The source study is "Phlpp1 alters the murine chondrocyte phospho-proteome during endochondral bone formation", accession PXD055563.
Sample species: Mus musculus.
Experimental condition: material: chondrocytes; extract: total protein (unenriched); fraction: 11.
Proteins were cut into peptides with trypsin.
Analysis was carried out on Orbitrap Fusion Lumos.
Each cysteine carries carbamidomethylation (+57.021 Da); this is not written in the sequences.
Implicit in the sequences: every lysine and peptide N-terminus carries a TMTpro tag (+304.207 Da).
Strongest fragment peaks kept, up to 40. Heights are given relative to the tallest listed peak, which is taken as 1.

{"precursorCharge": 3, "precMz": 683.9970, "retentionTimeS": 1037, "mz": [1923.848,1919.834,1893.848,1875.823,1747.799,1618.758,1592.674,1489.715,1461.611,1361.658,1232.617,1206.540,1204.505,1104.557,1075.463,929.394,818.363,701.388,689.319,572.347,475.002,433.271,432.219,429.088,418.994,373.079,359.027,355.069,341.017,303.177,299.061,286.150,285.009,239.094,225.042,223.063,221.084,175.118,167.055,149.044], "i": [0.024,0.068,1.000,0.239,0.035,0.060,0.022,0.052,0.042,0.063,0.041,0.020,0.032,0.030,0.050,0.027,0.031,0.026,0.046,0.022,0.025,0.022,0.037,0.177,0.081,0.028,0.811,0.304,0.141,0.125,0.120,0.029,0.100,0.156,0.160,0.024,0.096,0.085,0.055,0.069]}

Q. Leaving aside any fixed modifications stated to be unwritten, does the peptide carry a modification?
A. No, there is none to report.

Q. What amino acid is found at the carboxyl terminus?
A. That is arginine (R).

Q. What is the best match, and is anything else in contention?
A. QREQEEQEQEEQR
Match confidence: 99%

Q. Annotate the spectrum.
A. y1 = 175.12, y2 = 303.18, y3 = 432.22, y5 = 689.32, y6 = 818.36, y8 = 1075.46, y9 = 1204.51, y11 = 1461.61, b1 = 433.27, b6 = 1104.56, b7 = 1232.62, b8 = 1361.66, b9 = 1489.72, b10 = 1618.76, b11 = 1747.80, y2-NH3 = 286.15, y7-NH3 = 929.39, b2-NH3 = 572.35, b3-NH3 = 701.39

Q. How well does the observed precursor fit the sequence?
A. Computed m/z 683.9967, giving +0.4 ppm error.

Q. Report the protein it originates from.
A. tRNA endonuclease ANKZF1 (Ankzf1, Q80UU1), residues 657 to 669.

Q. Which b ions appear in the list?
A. b1, b6, b7, b8, b9, b10 and b11.